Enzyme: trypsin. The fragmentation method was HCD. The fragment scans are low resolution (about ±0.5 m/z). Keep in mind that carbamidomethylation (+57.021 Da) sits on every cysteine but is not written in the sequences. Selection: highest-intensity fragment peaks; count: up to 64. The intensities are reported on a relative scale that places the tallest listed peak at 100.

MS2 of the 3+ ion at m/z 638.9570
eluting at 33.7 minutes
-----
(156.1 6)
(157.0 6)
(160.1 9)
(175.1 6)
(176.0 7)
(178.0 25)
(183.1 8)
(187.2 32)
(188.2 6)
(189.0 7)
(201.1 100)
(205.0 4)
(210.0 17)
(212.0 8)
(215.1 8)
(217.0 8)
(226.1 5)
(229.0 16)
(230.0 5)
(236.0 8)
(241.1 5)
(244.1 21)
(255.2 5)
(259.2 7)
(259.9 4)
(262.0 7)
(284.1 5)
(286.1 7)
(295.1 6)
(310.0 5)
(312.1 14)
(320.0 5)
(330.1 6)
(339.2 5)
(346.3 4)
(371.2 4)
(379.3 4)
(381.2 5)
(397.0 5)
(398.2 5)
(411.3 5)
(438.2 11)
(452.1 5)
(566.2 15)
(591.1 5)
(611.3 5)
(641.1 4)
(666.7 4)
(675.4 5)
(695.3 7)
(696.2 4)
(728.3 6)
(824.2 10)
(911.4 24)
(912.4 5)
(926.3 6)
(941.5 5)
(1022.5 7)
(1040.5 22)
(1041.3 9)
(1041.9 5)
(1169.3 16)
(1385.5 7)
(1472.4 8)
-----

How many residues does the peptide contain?
18 residues.

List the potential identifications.
DITLSSEEESEEGAGHPK, 99%

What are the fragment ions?
201.1  a2
226.1  y2-H2O
229.0  b2
244.1  y2
255.2  y5²⁺
312.1  b3-H2O
330.1  b3
381.2  y3
438.2  y4
566.2  y6
675.4  b12²⁺
695.3  y7
824.2  y8
911.4  y9
912.4  y9+i
1040.5  y10
1041.3  y10+i
1169.3  y11
1385.5  y13
1472.4  y14

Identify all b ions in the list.
b2, b3 and b12.

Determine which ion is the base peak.
m/z 201.1 is a2: the first 2 residues (DI), charge 1+, minus CO.

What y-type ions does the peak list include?
y2, y3, y4, y5, y6, y7, y8, y9, y10, y11, y13 and y14.

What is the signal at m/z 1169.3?
m/z 1169.3 is y11: the last 11 residues (EESEEGAGHPK), charge 1+.